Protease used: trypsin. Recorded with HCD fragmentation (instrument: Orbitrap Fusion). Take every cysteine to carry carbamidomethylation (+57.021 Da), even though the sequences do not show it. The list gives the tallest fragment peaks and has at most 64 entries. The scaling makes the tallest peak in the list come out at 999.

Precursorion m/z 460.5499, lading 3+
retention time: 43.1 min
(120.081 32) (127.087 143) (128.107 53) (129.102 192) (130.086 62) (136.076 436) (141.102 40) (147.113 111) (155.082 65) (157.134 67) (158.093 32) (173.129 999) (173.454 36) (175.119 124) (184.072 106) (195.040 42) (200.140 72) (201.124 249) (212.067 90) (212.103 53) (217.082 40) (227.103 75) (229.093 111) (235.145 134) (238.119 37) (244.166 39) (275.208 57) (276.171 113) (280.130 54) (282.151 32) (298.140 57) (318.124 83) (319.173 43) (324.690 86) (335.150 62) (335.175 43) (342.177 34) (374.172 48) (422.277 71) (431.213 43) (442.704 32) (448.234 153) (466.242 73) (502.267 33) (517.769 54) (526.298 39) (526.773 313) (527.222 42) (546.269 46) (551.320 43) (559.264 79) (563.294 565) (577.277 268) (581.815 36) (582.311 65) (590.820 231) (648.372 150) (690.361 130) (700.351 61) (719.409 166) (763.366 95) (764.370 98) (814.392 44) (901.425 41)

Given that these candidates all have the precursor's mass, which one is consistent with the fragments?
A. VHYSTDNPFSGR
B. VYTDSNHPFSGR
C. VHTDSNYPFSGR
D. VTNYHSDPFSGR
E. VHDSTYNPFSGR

Select B (VYTDSNHPFSGR). b and y ion matches: 5 for A, 8 for B, 5 for C, 6 for D and 5 for E.

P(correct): 99%
Assignments: y1 (175.119) | y3 (319.173) | y4 (466.242) | y5 (563.294) | y5++ (282.151) | y6 (700.351) | y7 (814.392) | y8 (901.425) | y1-NH3 (158.093) | y4-H2O (448.234) | y5-NH3 (546.269) | y8-NH3++ (442.704) | a2 (235.145) | imm F (120.081) | imm Y (136.076)